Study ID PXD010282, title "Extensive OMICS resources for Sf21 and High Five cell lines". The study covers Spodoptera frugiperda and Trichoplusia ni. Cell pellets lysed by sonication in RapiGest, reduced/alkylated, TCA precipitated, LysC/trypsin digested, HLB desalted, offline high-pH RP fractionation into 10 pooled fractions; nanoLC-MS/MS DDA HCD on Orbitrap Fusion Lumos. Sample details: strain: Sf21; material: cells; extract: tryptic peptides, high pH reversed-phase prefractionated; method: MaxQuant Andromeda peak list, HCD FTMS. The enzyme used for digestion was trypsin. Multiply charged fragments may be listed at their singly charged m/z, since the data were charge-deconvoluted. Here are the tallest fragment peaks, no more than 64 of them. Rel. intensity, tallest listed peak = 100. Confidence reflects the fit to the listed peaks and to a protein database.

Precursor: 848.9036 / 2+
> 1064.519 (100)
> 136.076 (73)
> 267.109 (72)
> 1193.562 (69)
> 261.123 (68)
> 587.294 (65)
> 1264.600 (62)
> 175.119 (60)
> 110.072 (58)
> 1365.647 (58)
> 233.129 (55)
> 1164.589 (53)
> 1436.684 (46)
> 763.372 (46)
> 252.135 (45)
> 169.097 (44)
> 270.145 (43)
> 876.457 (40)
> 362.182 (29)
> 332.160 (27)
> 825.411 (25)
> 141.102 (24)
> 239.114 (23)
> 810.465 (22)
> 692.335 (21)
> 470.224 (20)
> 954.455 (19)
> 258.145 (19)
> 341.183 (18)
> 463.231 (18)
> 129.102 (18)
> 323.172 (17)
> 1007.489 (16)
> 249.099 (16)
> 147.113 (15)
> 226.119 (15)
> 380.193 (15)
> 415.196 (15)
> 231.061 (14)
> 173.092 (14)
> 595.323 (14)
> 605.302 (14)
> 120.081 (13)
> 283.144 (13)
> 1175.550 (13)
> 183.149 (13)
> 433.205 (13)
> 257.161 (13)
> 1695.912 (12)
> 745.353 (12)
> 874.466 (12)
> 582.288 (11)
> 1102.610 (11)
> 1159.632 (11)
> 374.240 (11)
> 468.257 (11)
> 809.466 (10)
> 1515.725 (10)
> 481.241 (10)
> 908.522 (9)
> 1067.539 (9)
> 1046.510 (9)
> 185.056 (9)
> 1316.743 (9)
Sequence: YPATAEGMIASW(+15.99)VER
Match probability: 99%
Alternatives: n/a
Elemental formula: C75H113N19O24S
Theoretical neutral mass: 1695.7927 Da
Error: -0.0 ppm
Intensity explained: 62%
Backbone bonds with an ion: 11 of 14
Ions assigned:
> 1064.519 (100) (y9)
> 136.076 (73) (immonium Y)
> 267.109 (72) (?)
> 1193.562 (69) (y10)
> 261.123 (68) (b2)
> 587.294 (65) (y4-H2O)
> 1264.600 (62) (y11)
> 175.119 (60) (y1)
> 110.072 (58) (?)
> 1365.647 (58) (y12)
> 233.129 (55) (a2)
> 1164.589 (53) (?)
> 1436.684 (46) (y13)
> 763.372 (46) (y6)
> 252.135 (45) (internal PAT-H2O)
> 169.097 (44) (internal PA)
> 270.145 (43) (internal PAT)
> 876.457 (40) (y7)
> 362.182 (29) (?)
> 332.160 (27) (b3)
> 825.411 (25) (?)
> 141.102 (24) (internal PA-CO)
> 239.114 (23) (?)
> 810.465 (22) (?)
> 692.335 (21) (y5)
> 470.224 (20) (internal PATAE)
> 954.455 (19) (?)
> 258.145 (19) (?)
> 341.183 (18) (internal PATA)
> 463.231 (18) (?)
> 129.102 (18) (?)
> 323.172 (17) (?)
> 1007.489 (16) (y8)
> 249.099 (16) (?)
> 147.113 (15) (?)
> 226.119 (15) (?)
> 380.193 (15) (?)
> 415.196 (15) (b4-H2O)
> 231.061 (14) (?)
> 173.092 (14) (internal AT)
> 595.323 (14) (?)
> 605.302 (14) (y4)
> 120.081 (13) (?)
> 283.144 (13) (?)
> 1175.550 (13) (y10-H2O)
> 183.149 (13) (?)
> 433.205 (13) (b4)
> 257.161 (13) (?)
> 1695.912 (12) (?)
> 745.353 (12) (?)
> 874.466 (12) (?)
> 582.288 (11) (?)
> 1102.610 (11) (?)
> 1159.632 (11) (?)
> 374.240 (11) (?)
> 468.257 (11) (?)
> 809.466 (10) (?)
> 1515.725 (10) (y14-H2O)
> 481.241 (10) (?)
> 908.522 (9) (?)
> 1067.539 (9) (?)
> 1046.510 (9) (y9-H2O)
> 185.056 (9) (?)
> 1316.743 (9) (?)